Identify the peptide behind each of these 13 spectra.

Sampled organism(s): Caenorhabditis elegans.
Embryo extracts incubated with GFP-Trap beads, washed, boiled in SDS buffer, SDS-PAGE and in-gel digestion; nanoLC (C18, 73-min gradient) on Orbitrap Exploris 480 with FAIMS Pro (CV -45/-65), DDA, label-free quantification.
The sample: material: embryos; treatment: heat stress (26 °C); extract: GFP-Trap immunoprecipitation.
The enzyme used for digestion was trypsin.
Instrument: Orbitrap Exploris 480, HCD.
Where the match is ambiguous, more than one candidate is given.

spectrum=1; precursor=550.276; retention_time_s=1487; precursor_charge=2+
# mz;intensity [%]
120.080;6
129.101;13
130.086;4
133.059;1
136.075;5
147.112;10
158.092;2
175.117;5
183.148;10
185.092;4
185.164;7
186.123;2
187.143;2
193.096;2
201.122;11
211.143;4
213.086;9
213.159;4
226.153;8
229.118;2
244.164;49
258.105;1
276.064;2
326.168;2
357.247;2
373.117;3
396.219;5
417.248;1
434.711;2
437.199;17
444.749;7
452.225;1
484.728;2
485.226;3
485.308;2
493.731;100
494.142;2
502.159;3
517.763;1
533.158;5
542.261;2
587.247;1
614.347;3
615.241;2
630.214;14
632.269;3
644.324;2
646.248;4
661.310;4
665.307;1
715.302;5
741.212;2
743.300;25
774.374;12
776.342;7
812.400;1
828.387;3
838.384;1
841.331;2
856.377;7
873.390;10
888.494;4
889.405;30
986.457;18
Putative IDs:
#1 LPDC(cam)EQIPK	very strong
Formula: C47H78N12O16S | Matched intensity: 72% | Backbone bonds with an ion: 8 of 8 | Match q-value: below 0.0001 | Protein match: Domain of unknown function DB domain-containing protein (CELE_Y65B4BM.3, H1ZUX7) | Precursor neutral mass: 1098.537 Da
Interpreted peaks: [(147.112, "y1"), (244.164, "y2"), (357.247, "y3"), (485.308, "y4"), (614.347, "y5"), (774.374, "y6"), (889.405, "y7"), (986.457, "y8"), (493.731, "y8++"), (211.143, "b2"), (326.168, "b3"), (615.241, "b5"), (743.300, "b6"), (856.377, "b7"), (129.101, "y1-H2O"), (130.086, "y1-NH3"), (226.153, "y2-H2O"), (484.728, "y8-H2O++"), (183.148, "a2"), (587.247, "a5"), (715.302, "a6"), (828.387, "a7"), (185.092, "PD-CO internal"), (213.086, "PD internal"), (258.105, "EQ internal"), (276.064, "DC(cam) internal"), (373.117, "PDC(cam) internal"), (502.159, "PDC(cam)E internal"), (630.214, "PDC(cam)EQ internal"), (485.226, "y8-H2O++ 13C")]

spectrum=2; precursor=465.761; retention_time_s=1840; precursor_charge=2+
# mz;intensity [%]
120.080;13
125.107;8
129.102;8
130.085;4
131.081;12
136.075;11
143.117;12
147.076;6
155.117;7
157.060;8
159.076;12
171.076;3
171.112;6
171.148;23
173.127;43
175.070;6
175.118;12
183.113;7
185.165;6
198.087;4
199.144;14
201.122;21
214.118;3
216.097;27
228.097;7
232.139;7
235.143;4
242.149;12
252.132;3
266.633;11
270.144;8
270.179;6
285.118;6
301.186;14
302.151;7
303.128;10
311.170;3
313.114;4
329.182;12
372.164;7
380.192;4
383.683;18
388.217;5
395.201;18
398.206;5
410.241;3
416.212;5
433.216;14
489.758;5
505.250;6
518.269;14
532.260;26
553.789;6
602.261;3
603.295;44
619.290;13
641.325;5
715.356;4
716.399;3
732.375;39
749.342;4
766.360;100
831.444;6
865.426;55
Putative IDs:
#1 VVLNGSWR	strong
Formula: C42H67N13O11 | Matched intensity: 15% | Backbone bonds with an ion: 5 of 7 | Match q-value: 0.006 | Protein match: Phosphatidylserine decarboxylase proenzyme, mitochondrial (psd-1, Q10949) | Precursor neutral mass: 929.507 Da
Interpreted peaks: [(175.118, "y1"), (505.250, "y4"), (619.290, "y5"), (732.375, "y6"), (831.444, "y7"), (199.144, "b2"), (602.261, "y5-NH3"), (715.356, "y6-NH3"), (171.148, "a2")]

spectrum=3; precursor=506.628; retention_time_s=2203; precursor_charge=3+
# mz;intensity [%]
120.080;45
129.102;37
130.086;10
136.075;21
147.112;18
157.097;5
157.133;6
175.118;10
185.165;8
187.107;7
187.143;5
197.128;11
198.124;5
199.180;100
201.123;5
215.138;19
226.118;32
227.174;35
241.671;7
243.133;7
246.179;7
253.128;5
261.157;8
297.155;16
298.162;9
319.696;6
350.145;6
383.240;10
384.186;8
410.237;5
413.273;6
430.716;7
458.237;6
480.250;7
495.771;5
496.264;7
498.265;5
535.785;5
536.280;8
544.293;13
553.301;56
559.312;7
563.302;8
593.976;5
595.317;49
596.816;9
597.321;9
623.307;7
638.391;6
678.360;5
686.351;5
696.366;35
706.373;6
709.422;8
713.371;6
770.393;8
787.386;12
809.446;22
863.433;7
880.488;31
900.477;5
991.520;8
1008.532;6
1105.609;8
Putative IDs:
#1 IIVSPQALTPDHVK	very strong
Formula: C69H116N18O20 | Matched intensity: 73% | Backbone bonds with an ion: 12 of 13 | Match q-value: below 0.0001 | Protein match: Serine/threonine kinase NLK (lit-1, Q9U9Y8) | Precursor neutral mass: 1516.862 Da
Interpreted peaks: [(147.112, "y1"), (246.179, "y2"), (383.240, "y3"), (498.265, "y4"), (595.317, "y5"), (298.162, "y5++"), (696.366, "y6"), (809.446, "y7"), (880.488, "y8"), (1008.532, "y9"), (1105.609, "y10"), (553.301, "y10++"), (596.816, "y11++"), (227.174, "b2"), (413.273, "b4"), (638.391, "b6"), (709.422, "b7"), (129.102, "y1-H2O"), (130.086, "y1-NH3"), (480.250, "y4-H2O"), (678.360, "y6-H2O"), (991.520, "y9-NH3"), (495.771, "y9-H2O++"), (496.264, "y9-NH3++"), (544.293, "y10-H2O++"), (199.180, "a2"), (187.107, "VS internal"), (187.143, "LT-CO internal"), (197.128, "LT-H2O internal"), (198.124, "PQ-CO internal"), (215.138, "LT internal"), (226.118, "PQ internal"), (297.155, "PQA internal"), (350.145, "PDH internal"), (384.186, "SPQA internal"), (410.237, "PQAL internal"), (597.321, "y11++ 13C")]

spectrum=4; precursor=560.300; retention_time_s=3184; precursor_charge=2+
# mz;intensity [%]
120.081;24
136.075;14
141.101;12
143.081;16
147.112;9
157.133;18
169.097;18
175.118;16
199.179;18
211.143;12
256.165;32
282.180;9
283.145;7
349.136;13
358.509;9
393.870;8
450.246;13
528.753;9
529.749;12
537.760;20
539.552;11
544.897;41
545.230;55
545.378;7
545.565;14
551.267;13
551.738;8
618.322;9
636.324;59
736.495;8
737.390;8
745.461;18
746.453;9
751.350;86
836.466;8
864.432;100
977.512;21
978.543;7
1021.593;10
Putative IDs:
#1 AAIIDWFQR	very strong
Formula: C53H78N14O13 | Matched intensity: 47% | Backbone bonds with an ion: 6 of 8 | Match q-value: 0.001 | Protein match: SH2 domain-containing protein (CELE_F13B12.6, K8ESG0) | Precursor neutral mass: 1118.585 Da
Interpreted peaks: [(175.118, "y1"), (450.246, "y3"), (636.324, "y4"), (751.350, "y5"), (864.432, "y6"), (977.512, "y7"), (143.081, "b2"), (256.165, "b3"), (120.081, "imm F")]

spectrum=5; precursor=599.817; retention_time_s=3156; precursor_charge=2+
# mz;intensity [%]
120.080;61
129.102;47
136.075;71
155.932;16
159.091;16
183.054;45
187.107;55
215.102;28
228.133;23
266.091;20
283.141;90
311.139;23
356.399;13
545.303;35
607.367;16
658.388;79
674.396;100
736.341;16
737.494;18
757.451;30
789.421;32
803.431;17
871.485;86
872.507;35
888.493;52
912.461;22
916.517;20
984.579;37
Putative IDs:
#1 YFVDPAIFAR	strong
Formula: C59H83N13O14 | Matched intensity: 39% | Backbone bonds with an ion: 3 of 9 | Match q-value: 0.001 | Protein match: BTB domain-containing protein (C37C3.9, Q22917) | Precursor neutral mass: 1197.619 Da
Interpreted peaks: [(674.396, "y6"), (789.421, "y7"), (888.493, "y8"), (311.139, "b2"), (283.141, "a2"), (120.080, "imm F"), (136.075, "imm Y")]

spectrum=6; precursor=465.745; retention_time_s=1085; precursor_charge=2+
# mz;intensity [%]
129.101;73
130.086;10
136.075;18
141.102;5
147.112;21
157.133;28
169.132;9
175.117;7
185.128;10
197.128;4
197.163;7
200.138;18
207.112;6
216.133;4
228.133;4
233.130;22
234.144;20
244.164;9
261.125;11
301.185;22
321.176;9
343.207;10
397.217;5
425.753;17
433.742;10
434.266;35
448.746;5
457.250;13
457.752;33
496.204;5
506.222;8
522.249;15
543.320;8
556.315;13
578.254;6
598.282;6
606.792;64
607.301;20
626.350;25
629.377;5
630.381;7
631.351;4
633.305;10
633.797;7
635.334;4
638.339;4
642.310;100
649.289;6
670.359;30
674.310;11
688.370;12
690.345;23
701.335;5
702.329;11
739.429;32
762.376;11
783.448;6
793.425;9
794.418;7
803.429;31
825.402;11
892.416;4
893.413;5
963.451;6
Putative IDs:
#1 M(ox)LNVNPAR	strong
Formula: C38H67N13O12S | Matched intensity: 13% | Backbone bonds with an ion: 6 of 7 | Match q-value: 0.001 | Protein match: Phenylalanine--tRNA ligase beta subunit (fars-3, Q19713) | Precursor neutral mass: 929.475 Da
Interpreted peaks: [(175.117, "y1"), (343.207, "y3"), (457.250, "y4"), (556.315, "y5"), (670.359, "y6"), (783.448, "y7"), (261.125, "b2"), (197.128, "b2-CH4SO"), (233.130, "a2"), (433.742, "p-CH4SO++")]

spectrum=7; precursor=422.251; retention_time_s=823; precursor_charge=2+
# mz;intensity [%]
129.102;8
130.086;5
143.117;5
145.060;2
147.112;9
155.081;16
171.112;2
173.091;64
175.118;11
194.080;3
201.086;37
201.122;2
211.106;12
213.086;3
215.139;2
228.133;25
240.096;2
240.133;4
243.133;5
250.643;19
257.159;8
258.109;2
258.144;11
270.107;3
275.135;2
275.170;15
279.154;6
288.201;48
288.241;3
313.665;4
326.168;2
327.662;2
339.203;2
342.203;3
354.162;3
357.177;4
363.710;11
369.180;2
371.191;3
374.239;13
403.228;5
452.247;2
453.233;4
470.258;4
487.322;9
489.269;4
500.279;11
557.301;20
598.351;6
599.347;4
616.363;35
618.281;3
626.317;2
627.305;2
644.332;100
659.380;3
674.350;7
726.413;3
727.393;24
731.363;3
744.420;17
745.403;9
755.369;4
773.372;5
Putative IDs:
#1 VQEIVQK	very strong
Formula: C37H66N10O12 | Matched intensity: 34% | Backbone bonds with an ion: 6 of 6 | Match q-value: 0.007 | Precursor neutral mass: 842.487 Da
Interpreted peaks: [(147.112, "y1"), (275.170, "y2"), (374.239, "y3"), (487.322, "y4"), (616.363, "y5"), (744.420, "y6"), (228.133, "b2"), (357.177, "b3"), (470.258, "b4"), (129.102, "y1-H2O"), (130.086, "y1-NH3"), (257.159, "y2-H2O"), (258.144, "y2-NH3"), (598.351, "y5-H2O"), (726.413, "y6-H2O"), (727.393, "y6-NH3"), (363.710, "y6-H2O++"), (211.106, "b2-NH3"), (452.247, "b4-H2O"), (453.233, "b4-NH3"), (342.203, "EIV internal"), (371.191, "QEI internal")]

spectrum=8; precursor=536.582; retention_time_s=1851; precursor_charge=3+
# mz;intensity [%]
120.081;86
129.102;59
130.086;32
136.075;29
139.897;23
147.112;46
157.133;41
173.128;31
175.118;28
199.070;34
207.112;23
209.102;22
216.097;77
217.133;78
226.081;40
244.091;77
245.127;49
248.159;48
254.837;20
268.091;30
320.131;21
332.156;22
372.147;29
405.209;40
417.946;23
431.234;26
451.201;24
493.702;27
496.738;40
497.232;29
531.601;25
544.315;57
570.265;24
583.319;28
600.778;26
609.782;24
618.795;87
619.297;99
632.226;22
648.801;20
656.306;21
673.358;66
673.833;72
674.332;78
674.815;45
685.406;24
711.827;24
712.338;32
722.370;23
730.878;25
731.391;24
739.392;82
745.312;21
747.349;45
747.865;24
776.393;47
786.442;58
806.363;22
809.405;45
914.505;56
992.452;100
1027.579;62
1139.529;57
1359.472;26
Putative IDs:
#1 NEQPFSEYHDLTK	very strong
Formula: C71H102N18O25 | Matched intensity: 47% | Backbone bonds with an ion: 8 of 12 | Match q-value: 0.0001 | Protein match: DH domain-containing protein (rhgf-3, A0A0K3AQN0) | Precursor neutral mass: 1606.724 Da
Interpreted peaks: [(147.112, "y1"), (248.159, "y2"), (776.393, "y6"), (992.452, "y8"), (496.738, "y8++"), (1139.529, "y9"), (570.265, "y9++"), (618.795, "y10++"), (747.349, "y12++"), (244.091, "b2"), (372.147, "b3"), (129.102, "y1-H2O"), (130.086, "y1-NH3"), (609.782, "y10-H2O++"), (673.833, "y11-H2O++"), (226.081, "b2-H2O"), (451.201, "b4-H2O"), (216.097, "a2"), (332.156, "PFS internal"), (120.081, "imm F"), (136.075, "imm Y"), (619.297, "y10++ 13C"), (674.332, "y11-H2O++ 13C")]

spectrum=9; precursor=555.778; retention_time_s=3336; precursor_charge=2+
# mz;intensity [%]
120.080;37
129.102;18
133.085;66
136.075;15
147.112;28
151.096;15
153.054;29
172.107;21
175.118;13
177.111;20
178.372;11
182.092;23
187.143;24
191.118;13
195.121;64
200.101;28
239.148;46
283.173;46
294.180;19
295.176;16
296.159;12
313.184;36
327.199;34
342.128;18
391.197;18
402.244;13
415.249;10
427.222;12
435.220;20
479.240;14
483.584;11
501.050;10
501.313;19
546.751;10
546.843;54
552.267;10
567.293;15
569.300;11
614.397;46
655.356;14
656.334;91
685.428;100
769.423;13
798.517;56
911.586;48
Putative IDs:
#1 (pyro)-QETLSQFFK	very strong
Formula: C52H75N11O16 | Matched intensity: 20% | Backbone bonds with an ion: 5 of 8 | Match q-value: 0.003 | Protein match: BEN domain-containing protein (CELE_F12F6.1, G5EE62) | Precursor neutral mass: 1109.541 Da
Interpreted peaks: [(147.112, "y1"), (294.180, "y2"), (569.300, "y4"), (656.334, "y5"), (769.423, "y6"), (342.128, "b3"), (129.102, "y1-H2O"), (427.222, "y7-NH3++"), (120.080, "imm F")]

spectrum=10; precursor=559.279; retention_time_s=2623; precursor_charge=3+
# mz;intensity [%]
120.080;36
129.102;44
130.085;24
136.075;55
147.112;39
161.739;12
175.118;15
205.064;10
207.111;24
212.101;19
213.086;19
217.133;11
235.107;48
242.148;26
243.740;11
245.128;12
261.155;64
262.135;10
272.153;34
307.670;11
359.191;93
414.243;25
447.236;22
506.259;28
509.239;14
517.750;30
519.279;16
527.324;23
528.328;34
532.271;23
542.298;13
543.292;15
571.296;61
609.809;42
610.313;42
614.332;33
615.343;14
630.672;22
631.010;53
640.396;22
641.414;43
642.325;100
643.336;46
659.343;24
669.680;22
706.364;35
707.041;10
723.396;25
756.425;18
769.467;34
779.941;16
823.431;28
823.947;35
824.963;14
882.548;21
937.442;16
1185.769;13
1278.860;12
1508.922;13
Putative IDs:
#1 DRWLAPNGM(ox)LFPDK	very strong
Formula: C76H114N20O21S | Matched intensity: 35% | Backbone bonds with an ion: 8 of 13 | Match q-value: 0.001 | Protein match: Protein arginine N-methyltransferase 1 (prmt-1, Q9U2X0) | Precursor neutral mass: 1674.815 Da
Interpreted peaks: [(147.112, "y1"), (262.135, "y2"), (359.191, "y3"), (506.259, "y4"), (937.442, "y8"), (517.750, "y9++"), (609.809, "y11++"), (571.296, "b4"), (642.325, "b5"), (129.102, "y1-H2O"), (130.085, "y1-NH3"), (509.239, "y9-NH3++"), (120.080, "imm F"), (610.313, "y11++ 13C")]

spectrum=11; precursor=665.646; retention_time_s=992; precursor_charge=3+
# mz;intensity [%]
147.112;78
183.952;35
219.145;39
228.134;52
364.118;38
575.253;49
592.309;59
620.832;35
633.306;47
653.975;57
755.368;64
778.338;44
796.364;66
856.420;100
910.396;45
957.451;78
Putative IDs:
#1 VQEHSGSANQTTYM(ox)NAIK	strong
Formula: C82H131N25O31S | Matched intensity: 57% | Backbone bonds with an ion: 7 of 17 | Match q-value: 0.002 | Protein match: Nucleoporin p58/p45 (npp-4, Q9XWK3) | Precursor neutral mass: 1993.916 Da
Interpreted peaks: [(147.112, "y1"), (592.309, "y5"), (755.368, "y6"), (856.420, "y7"), (228.134, "b2"), (796.364, "b8"), (910.396, "b9"), (778.338, "b8-H2O")]

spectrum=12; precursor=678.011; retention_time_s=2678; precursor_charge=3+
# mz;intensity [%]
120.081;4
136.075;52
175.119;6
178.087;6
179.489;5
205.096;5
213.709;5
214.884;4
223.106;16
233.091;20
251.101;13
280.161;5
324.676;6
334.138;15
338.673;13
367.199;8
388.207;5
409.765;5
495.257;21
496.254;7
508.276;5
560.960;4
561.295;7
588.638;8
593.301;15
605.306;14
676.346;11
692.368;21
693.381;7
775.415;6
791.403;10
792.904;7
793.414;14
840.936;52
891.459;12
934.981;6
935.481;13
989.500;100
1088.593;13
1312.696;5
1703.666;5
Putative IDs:
#1 YSTPSLASHVPTSVMEAVR	very strong
Formula: C88H142N24O29S | Matched intensity: 74% | Backbone bonds with an ion: 9 of 18 | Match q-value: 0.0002 | Protein match: E3 ubiquitin-protein ligase hecd-1 (hecd-1, V6CLA2) | Precursor neutral mass: 2031.011 Da
Interpreted peaks: [(175.119, "y1"), (605.306, "y5"), (791.403, "y7"), (989.500, "y9"), (495.257, "y9++"), (1088.593, "y10"), (692.368, "y13++"), (840.936, "y16++"), (560.960, "y16+++"), (891.459, "y17++"), (934.981, "y18++"), (251.101, "b2"), (233.091, "b2-H2O"), (334.138, "b3-H2O"), (223.106, "a2"), (593.301, "PSLASH internal"), (136.075, "imm Y"), (561.295, "y16+++ 13C"), (935.481, "y18++ 13C")]

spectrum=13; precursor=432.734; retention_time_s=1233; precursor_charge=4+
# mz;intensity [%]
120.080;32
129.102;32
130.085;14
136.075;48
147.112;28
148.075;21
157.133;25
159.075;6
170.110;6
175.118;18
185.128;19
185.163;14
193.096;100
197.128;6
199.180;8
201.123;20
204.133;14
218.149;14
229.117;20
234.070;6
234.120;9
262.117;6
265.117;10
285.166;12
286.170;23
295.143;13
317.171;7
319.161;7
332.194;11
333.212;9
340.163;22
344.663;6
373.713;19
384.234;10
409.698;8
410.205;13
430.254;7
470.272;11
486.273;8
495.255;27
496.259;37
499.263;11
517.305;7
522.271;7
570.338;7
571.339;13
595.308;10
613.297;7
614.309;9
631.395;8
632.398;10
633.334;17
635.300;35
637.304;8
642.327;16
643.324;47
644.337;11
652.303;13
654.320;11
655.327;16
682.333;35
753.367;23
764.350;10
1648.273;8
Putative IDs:
#1 RQVDNQQLLYHSVK	very strong
Formula: C75H122N24O23 | Matched intensity: 21% | Backbone bonds with an ion: 9 of 13 | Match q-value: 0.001 | Protein match: AP complex subunit beta (apb-1, Q9N4F3) | Precursor neutral mass: 1726.907 Da
Interpreted peaks: [(147.112, "y1"), (333.212, "y3"), (470.272, "y4"), (633.334, "y5"), (317.171, "y5++"), (373.713, "y6++"), (430.254, "y7++"), (285.166, "b2"), (384.234, "b3"), (499.263, "b4"), (129.102, "y1-H2O"), (130.085, "y1-NH3"), (136.075, "imm Y")]